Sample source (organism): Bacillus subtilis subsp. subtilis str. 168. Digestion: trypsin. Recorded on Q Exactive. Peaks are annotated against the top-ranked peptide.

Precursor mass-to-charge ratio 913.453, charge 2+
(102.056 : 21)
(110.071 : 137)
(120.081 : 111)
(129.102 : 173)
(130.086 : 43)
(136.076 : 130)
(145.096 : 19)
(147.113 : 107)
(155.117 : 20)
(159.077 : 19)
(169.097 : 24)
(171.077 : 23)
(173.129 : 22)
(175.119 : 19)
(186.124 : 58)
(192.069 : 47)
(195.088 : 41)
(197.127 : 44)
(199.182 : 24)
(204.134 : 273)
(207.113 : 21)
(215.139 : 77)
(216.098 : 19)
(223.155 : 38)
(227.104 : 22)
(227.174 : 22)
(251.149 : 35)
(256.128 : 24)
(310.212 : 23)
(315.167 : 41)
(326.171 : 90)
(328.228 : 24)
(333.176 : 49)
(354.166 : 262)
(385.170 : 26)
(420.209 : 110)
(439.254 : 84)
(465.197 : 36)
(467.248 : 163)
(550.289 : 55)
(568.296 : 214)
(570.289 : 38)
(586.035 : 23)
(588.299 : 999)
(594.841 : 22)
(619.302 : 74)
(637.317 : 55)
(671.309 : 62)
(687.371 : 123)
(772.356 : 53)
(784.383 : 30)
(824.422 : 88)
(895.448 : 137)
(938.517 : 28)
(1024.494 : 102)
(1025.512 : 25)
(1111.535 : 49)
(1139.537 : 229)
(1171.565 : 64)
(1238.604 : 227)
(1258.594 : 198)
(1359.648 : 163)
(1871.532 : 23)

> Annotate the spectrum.
147.113 is y1 +K, 204.134 is y2 +G, 333.176 is y3 +E, 420.209 is y4 +S, 588.299 is y6 +PA, 687.371 is y7 +V, 824.422 is y8 +H, 895.448 is y9 +A, 1024.494 is y10 +E, 1171.565 is y11 +F, 1258.594 is y12 +S, 1359.648 is y13 +T, 354.166 is b3 +[Gln->pyro-Glu]-QEL, 467.248 is b4 +L, 568.296 is b5 +T, 1139.537 is b10, 1238.604 is b11 +V, 129.102 is y1-H2O, 130.086 is y1-NH3, 186.124 is y2-H2O, 315.167 is y3-H2O, 570.289 is y6-H2O, 550.289 is b5-H2O, 637.317 is b6-H2O, 784.383 is b7-H2O, 326.171 is a3, 439.254 is a4, 1111.535 is a10, 159.077 is internal AS, 169.097 is internal PA, 197.127 is internal VP, 199.182 is internal LL-CO, 215.139 is internal LT, 227.174 is internal LL, 256.128 is internal PAS, 385.170 is internal PASE, 465.197 is internal TSFE, 102.056 is immonium E, 110.071 is immonium H, 120.081 is immonium F

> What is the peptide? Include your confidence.
[Gln->pyro-Glu]-QELLTSFEAHVPASEGK - almost certain